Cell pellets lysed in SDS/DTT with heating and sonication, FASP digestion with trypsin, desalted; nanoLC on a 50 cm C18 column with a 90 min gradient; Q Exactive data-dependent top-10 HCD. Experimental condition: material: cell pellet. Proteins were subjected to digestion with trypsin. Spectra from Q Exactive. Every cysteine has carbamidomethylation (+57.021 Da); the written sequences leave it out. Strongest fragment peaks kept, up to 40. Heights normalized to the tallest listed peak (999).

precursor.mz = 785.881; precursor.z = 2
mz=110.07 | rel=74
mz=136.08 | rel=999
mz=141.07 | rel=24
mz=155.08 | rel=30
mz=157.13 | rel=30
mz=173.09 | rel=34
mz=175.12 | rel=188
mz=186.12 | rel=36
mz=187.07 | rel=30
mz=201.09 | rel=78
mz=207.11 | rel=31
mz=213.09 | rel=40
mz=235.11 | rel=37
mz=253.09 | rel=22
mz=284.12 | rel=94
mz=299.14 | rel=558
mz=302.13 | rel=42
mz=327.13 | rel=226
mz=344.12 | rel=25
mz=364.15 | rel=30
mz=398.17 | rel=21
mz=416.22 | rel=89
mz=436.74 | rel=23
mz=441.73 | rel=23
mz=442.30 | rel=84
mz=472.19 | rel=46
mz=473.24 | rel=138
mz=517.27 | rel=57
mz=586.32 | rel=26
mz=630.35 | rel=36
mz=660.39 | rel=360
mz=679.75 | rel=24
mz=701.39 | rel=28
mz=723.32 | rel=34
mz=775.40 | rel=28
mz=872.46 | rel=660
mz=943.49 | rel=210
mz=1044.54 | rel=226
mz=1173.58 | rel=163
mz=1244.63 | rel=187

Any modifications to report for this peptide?
The answer is no.

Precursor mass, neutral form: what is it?
Neutral mass: 1569.747 Da; formula: (m/z − 1.00728) × 2.

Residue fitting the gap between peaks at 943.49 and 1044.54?
The observed gap, 101.05, agrees with the residue mass of threonine (T), 101.05.

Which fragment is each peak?
136.08 = imm. Y; 155.08 = TA-18 internal; 173.09 = TA internal; 175.12 = y1; 201.09 = AE internal; 207.11 = YA-28 internal; 213.09 = PD internal; 235.11 = YA internal; 284.12 = APD internal; 299.14 = a2; 302.13 = AET internal; 327.13 = b2; 364.15 = YAE internal; 398.17 = b3; 436.74 = y7^2; 472.19 = PDMQ internal; 660.39 = y5; 775.40 = y6; 872.46 = y7; 943.49 = y8; 1044.54 = y9; 1173.58 = y10; 1244.63 = y11

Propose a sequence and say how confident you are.
YYAETAPDMQIIR
Confidence in the match: very high

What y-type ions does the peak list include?
y1, y5, y6, y7, y8, y9, y10 and y11.